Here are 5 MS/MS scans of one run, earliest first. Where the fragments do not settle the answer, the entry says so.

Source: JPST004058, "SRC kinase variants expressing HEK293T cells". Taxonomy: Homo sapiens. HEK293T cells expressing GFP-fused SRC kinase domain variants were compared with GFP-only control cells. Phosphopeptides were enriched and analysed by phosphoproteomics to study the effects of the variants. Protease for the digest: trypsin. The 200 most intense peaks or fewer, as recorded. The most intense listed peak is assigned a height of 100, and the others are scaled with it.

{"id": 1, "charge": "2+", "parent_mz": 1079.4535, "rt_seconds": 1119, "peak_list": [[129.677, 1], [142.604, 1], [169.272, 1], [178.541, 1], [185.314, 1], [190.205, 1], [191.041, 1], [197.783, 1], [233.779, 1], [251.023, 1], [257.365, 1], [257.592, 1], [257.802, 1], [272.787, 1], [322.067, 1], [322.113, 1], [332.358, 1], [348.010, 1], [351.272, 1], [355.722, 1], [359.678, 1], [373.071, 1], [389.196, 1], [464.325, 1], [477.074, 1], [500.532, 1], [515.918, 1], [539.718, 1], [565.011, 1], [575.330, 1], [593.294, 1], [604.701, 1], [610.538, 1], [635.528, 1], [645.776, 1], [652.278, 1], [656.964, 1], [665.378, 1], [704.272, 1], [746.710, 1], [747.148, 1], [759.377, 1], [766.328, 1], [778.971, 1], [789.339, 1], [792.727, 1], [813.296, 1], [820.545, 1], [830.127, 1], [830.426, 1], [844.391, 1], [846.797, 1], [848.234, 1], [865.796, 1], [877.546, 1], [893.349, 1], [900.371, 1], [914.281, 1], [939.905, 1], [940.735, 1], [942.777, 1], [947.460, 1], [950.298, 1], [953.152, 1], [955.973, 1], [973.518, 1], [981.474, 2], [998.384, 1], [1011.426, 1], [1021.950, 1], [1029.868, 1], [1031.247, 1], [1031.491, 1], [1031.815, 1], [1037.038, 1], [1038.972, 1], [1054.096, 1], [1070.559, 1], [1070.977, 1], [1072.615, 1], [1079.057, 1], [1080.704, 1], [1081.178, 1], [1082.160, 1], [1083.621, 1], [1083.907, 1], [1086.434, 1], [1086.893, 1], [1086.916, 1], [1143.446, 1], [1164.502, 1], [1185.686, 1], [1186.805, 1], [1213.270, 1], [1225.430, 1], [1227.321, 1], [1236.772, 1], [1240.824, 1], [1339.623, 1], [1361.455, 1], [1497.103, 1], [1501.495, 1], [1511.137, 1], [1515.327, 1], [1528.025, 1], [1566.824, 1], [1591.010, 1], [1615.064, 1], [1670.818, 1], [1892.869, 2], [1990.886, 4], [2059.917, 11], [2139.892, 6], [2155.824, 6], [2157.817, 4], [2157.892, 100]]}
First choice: S(+79.97)PPREGSQGELT(+79.97)PANSQSR, probability 0.20 or S(+79.97)PPREGSQGELTPANSQS(+79.97)R, probability 0.10 or S(+79.97)PPREGSQGELTPANS(+79.97)QSR, probability 0.10 or S(+79.97)PPREGS(+79.97)QGELTPANSQSR, probability 0.05
The site of the modification is ambiguous.
Fragment assignments for the first candidate: 2157.89 -> precursor | 1990.89 -> y18 | 704.27 -> b6 | 759.38 -> y7 | 1164.50 -> y10-H2O

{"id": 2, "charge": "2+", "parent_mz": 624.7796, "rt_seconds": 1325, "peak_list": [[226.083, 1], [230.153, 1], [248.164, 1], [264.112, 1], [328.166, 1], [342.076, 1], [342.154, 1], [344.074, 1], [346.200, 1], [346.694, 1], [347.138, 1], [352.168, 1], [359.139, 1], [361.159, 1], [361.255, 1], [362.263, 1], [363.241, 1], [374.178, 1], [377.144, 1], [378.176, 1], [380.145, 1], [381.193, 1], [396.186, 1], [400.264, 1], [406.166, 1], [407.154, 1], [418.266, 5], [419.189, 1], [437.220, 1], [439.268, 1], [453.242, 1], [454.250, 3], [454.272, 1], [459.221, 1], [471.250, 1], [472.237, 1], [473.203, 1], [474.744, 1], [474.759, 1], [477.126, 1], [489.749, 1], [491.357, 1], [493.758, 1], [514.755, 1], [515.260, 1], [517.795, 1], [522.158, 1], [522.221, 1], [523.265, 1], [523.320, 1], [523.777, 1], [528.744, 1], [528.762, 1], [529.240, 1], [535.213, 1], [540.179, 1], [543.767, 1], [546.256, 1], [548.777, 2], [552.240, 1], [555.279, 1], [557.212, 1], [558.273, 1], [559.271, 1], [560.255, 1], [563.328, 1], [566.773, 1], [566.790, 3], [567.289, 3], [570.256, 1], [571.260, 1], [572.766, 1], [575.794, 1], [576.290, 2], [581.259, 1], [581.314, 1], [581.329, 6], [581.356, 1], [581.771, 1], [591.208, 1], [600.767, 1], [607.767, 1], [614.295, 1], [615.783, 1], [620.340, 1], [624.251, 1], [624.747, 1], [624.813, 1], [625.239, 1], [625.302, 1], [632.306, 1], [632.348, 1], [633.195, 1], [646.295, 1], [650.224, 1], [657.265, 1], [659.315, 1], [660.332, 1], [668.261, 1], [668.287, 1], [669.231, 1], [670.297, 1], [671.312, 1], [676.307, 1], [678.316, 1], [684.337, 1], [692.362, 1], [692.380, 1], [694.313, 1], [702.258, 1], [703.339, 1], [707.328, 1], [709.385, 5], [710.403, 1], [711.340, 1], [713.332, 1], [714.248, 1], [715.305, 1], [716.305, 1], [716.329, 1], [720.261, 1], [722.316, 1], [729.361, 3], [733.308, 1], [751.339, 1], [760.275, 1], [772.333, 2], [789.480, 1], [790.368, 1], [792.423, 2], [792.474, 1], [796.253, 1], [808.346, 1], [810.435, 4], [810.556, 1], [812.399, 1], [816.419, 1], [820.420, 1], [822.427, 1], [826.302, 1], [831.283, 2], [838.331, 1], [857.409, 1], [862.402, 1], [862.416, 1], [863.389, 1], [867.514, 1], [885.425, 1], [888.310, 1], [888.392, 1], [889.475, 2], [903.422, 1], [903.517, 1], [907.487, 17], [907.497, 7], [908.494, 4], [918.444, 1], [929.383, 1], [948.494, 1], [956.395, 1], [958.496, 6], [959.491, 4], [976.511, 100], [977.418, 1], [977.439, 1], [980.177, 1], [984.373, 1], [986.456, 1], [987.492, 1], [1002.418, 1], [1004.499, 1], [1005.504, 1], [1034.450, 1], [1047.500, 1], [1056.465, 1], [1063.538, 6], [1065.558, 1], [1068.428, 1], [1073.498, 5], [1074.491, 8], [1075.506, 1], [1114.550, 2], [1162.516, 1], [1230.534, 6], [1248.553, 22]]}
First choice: SSS(+79.97)PTQYGLTK, probability 0.95
PTMs: phosphorylation on S3
Molecular formula: C50H82N13O22P
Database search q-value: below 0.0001
Organism: Homo sapiens
Fragment assignments: 976.51 -> y9-H3PO4 | 1248.55 -> precursor | 907.49 -> y8 | 1074.49 -> y9 | 581.33 -> y5 | 1063.54 -> y10-H3PO4 | 709.39 -> y6 | 418.27 -> y4 | 810.44 -> y7 | 908.49 -> y8 M+1 | 454.25 -> y8^2 | 889.48 -> y8-H2O | 792.42 -> y7-H2O | 831.28 -> b7 | 581.26 -> y10^2 | 888.31 -> b8 | 733.31 -> b7-H3PO4 | 615.78 -> precursor-H2O^2 | 660.33 -> internal-PTQYGL | 692.36 -> y6-NH3 | 575.79 -> precursor-H3PO4^2 | 529.24 -> y9-NH3^2 | 522.16 -> b5-H2O | 342.08 -> b3 | 650.22 -> b6-H2O | 570.26 -> b6-H3PO4 | 528.74 -> y9-H2O^2 | 1056.47 -> y9-H2O | 563.33 -> y5-H2O | 248.16 -> y2 | 230.15 -> y2-H2O | 903.42 -> b9-H3PO4 | 540.18 -> b5 | 984.37 -> b9-NH3

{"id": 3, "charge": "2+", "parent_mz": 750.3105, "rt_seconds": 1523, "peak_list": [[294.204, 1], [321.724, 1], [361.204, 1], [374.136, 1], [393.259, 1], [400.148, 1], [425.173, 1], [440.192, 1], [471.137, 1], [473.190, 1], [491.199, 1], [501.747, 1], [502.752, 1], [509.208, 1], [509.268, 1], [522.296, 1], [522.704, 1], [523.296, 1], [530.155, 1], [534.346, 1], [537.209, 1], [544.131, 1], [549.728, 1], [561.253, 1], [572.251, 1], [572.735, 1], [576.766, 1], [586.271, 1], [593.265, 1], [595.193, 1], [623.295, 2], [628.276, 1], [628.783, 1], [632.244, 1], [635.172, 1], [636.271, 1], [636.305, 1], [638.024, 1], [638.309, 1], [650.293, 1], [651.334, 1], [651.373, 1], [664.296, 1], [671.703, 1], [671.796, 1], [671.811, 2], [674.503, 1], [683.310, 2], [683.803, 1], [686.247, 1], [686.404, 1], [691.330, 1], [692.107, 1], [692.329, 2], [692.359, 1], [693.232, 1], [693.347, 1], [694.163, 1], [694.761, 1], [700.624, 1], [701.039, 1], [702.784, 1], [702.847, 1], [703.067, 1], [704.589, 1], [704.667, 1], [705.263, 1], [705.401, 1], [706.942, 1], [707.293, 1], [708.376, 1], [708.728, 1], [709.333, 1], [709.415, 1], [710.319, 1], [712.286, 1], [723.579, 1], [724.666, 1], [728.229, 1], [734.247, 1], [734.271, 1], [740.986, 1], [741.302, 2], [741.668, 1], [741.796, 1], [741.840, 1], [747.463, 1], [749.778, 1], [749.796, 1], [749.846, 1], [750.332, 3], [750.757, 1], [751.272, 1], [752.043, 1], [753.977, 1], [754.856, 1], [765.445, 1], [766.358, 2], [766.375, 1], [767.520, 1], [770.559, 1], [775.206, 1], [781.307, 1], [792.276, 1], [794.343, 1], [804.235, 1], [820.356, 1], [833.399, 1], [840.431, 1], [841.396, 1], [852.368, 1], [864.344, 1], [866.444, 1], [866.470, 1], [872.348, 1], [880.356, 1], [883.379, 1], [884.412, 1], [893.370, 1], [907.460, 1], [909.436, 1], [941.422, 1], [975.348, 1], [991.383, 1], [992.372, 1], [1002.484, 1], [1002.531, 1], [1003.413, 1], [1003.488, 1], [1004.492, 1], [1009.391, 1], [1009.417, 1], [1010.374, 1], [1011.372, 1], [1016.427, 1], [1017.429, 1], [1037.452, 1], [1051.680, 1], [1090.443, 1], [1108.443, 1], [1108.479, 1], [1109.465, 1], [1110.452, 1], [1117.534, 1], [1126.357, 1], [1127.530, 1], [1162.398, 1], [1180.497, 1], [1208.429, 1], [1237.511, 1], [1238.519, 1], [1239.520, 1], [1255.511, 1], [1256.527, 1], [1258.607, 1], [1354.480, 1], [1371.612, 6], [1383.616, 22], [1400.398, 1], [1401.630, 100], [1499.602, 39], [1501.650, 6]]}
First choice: S(+79.97)SQDHVDEEVFK, probability 0.60 or SS(+79.97)QDHVDEEVFK, probability 0.30
The site of the modification is ambiguous.
Organism: Homo sapiens
Fragment assignments for the first candidate: 1499.60 -> precursor | 741.30 -> precursor-H2O^2 | 766.36 -> y6 | 623.30 -> y10^2 | 636.27 -> b6-H3PO4 | 1009.39 -> b9-H3PO4 | 1255.51 -> b11-H3PO4 | 651.33 -> y5 | 537.21 -> b5-H3PO4 | 1108.44 -> b10-H3PO4 | 628.78 -> b11-H3PO4^2 M+1 | 628.28 -> b11-H3PO4^2 | 880.36 -> b8-H3PO4 | 400.15 -> b4-H3PO4 | 501.75 -> y8^2 | 734.25 -> b6 | 522.30 -> y4 | 1002.48 -> y8 | 1003.49 -> y8 M+1 | 1117.53 -> y9 | 635.17 -> b5

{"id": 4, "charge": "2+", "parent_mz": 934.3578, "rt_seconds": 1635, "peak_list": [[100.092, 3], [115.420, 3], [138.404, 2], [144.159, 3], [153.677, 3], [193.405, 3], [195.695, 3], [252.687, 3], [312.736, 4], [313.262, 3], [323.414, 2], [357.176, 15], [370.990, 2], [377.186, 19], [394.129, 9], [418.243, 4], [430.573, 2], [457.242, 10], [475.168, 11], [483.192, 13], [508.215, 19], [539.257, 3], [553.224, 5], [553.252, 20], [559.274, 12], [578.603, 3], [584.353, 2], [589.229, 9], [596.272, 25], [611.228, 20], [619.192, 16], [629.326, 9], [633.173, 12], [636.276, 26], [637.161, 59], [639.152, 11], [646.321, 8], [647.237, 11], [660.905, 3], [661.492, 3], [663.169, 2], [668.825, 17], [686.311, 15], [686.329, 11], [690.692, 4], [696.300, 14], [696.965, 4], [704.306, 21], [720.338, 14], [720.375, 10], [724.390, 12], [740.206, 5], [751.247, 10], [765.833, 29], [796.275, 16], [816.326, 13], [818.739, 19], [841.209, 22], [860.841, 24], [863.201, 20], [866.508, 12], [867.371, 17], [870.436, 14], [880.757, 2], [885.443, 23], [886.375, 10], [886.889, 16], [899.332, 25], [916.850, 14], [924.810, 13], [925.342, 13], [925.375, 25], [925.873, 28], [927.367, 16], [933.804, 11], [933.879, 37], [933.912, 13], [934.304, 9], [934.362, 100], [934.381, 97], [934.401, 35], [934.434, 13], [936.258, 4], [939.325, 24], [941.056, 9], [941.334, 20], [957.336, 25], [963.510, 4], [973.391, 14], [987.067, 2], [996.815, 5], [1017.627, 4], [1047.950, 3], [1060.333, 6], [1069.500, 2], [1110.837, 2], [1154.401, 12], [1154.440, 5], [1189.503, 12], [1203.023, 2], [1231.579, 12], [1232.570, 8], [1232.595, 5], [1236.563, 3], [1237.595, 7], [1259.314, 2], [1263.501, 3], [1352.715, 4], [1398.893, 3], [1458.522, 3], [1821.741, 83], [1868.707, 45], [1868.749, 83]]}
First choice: GFATSSYY(+79.97)PPAGGGY(+79.97)GR, probability 0.90
PTMs: phosphorylation on Y8 and phosphorylation on Y15
Molecular formula: C78H108N20O30P2
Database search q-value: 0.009
Organism: Homo sapiens
Fragment assignments: 934.36 -> precursor^2 | 957.34 -> b8 | 939.33 -> b8-H2O | 377.19 -> b4 | 696.30 -> b7-H2O | 925.34 -> precursor-H2O^2 | 1154.40 -> y10 | 475.17 -> y3

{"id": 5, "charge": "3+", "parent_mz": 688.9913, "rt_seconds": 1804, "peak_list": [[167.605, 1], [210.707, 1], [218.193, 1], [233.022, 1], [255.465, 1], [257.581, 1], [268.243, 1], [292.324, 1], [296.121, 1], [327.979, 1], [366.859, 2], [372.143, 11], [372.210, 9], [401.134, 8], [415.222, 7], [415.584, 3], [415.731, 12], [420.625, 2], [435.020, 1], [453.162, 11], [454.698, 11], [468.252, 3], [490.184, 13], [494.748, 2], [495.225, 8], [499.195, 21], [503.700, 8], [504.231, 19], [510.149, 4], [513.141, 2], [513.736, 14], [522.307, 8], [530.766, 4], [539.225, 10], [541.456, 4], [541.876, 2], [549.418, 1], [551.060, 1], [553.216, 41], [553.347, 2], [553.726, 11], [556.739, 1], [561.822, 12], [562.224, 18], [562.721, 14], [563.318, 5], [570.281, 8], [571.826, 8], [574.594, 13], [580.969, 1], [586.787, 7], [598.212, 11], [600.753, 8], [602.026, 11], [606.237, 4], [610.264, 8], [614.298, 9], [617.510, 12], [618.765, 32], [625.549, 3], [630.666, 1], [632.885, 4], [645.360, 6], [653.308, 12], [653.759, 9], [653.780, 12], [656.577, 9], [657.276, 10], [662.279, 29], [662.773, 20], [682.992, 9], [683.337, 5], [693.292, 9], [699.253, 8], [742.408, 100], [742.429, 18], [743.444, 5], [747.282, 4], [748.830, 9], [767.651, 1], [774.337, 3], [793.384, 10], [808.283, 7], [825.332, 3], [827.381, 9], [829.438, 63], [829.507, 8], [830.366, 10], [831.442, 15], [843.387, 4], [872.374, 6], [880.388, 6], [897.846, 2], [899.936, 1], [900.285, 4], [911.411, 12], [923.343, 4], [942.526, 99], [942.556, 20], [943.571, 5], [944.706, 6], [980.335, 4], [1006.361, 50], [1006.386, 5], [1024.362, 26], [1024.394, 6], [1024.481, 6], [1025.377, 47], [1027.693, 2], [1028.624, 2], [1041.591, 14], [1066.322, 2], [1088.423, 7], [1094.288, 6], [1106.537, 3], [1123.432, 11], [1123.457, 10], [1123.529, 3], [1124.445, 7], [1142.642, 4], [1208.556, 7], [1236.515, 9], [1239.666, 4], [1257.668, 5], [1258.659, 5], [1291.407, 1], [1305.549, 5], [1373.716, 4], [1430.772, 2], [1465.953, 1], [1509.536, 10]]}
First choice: RAS(+79.97)PNSDDTVLSPQELQK, probability 0.80 or RASPNS(+79.97)DDTVLSPQELQK, probability 0.10
The site of the modification is ambiguous.
Organism: Homo sapiens
Fragment assignments for the first candidate: 742.41 -> y6 | 942.53 -> y8 | 829.44 -> y7 | 1006.36 -> b9-H2O | 553.22 -> b10-H2O^2 | 618.77 -> b11^2 | 662.28 -> b12^2 | 1024.36 -> b9 | 562.22 -> b10^2 | 562.72 -> b10^2 M+1 | 1041.59 -> y9 | 453.16 -> b8-H2O^2 | 1123.43 -> b10 | 830.37 -> b15-H2O^2 | 653.76 -> b12-NH3^2 | 682.99 -> precursor-H2O^3 | 1236.52 -> b11 | 571.83 -> y10^2 | 415.22 -> y7^2 | 808.28 -> b7 | 1124.45 -> b10 M+1 | 645.36 -> y5 | 563.32 -> y10-NH3^2 | 1305.55 -> b12-H2O | 1257.67 -> y11 | 1239.67 -> y11-H2O | 606.24 -> b5 | 1142.64 -> y10 | 825.33 -> b8-H3PO4